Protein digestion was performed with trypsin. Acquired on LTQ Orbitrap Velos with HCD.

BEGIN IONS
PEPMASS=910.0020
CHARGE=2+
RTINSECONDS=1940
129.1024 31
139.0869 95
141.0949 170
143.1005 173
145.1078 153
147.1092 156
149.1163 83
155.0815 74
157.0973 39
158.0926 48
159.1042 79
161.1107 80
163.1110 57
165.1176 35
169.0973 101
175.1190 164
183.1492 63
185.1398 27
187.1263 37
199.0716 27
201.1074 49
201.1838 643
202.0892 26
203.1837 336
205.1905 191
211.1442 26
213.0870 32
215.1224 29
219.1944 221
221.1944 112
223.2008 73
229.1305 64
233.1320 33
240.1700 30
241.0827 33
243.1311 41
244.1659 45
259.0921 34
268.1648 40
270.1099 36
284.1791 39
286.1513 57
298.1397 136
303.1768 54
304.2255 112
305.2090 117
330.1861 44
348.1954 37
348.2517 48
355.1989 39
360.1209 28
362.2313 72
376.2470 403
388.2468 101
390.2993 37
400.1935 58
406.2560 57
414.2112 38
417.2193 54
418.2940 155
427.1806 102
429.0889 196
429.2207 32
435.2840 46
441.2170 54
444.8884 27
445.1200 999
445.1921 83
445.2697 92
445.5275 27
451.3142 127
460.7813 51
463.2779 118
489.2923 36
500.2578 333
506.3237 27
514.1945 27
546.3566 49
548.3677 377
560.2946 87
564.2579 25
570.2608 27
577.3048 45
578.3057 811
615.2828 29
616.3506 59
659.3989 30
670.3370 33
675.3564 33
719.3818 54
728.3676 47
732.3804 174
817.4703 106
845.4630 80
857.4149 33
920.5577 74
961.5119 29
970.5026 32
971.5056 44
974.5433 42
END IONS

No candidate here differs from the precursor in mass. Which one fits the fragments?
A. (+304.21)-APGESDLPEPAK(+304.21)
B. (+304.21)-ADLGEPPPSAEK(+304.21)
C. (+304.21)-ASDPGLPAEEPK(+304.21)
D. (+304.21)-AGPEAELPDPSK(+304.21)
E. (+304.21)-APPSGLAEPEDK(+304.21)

C, namely (+304.21)-ASDPGLPAEEPK(+304.21).

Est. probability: 99%
Annotation:
- internal PGL, 268.1648
- internal DPG, 270.1099
- internal PAE, 298.1397
- cleaved tag, 305.2090
- a1, 348.2517
- b1, 376.2470
- internal PAEE, 427.1806
- a2, 435.2840
- b2-H2O, 445.2697
- y1, 451.3142
- b2, 463.2779
- y2, 548.3677
- b3-H2O, 560.2946
- b3, 578.3057
- y3-H2O, 659.3989
- b4, 675.3564
- b5, 732.3804
- a6, 817.4703
- b6, 845.4630
- y6, 974.5433